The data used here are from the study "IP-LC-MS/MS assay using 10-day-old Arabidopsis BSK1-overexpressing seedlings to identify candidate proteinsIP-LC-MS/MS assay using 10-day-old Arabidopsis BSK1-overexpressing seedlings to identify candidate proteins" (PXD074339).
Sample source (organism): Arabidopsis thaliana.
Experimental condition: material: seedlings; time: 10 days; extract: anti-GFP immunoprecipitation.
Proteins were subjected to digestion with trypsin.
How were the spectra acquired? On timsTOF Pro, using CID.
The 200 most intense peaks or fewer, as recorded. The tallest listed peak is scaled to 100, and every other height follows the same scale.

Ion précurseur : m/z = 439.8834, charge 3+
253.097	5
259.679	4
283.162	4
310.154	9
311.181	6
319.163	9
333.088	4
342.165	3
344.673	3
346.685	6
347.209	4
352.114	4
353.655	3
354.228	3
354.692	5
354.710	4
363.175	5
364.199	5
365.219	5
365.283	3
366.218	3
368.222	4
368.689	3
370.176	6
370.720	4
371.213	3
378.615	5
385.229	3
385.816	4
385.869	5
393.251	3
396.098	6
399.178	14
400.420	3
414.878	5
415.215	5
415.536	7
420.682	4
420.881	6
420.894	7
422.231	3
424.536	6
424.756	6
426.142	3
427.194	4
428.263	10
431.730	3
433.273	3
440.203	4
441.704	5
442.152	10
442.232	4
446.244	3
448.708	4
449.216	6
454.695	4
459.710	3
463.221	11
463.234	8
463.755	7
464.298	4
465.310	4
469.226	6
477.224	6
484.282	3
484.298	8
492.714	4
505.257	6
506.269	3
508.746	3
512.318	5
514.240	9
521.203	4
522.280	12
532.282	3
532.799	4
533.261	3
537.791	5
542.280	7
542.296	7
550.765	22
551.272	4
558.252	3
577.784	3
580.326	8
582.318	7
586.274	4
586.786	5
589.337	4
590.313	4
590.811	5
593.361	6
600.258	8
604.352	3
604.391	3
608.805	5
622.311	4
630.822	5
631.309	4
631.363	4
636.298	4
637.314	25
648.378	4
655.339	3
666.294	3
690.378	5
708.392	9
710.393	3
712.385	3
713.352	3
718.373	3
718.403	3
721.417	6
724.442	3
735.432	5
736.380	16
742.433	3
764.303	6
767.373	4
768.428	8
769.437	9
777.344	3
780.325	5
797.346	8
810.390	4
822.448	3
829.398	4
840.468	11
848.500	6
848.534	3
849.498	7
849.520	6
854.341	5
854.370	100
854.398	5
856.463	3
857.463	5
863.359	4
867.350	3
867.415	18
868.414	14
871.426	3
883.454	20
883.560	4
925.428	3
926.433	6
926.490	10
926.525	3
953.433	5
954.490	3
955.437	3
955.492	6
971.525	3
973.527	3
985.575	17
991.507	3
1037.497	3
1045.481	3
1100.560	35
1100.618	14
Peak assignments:
ion	m/z
y3+	365.219
y4+	464.298
y6+	735.432
y6++	368.222
y7+	848.500
y7++	424.756
y8+	985.575
y9+	1100.618
y10++	630.822
y10+++	420.881
b3+	333.088
b6++	370.176
b7+	854.370
b8+	953.433
b8++	477.224
b9++	550.765
b10++	586.274
y3-H2O+	347.209
y6-NH3+	718.403
y8-H2O++	484.282
y9-NH3++	542.280
y10-NH3++	622.311
internal DHLR	522.280
Proposed sequence: GC[+57.0215]DHLRDVFAK, 99%
Molecular formula: C56H88N18O17S | Bonds covered: 10 of 10 | Measured neutral mass: 1316.628 Da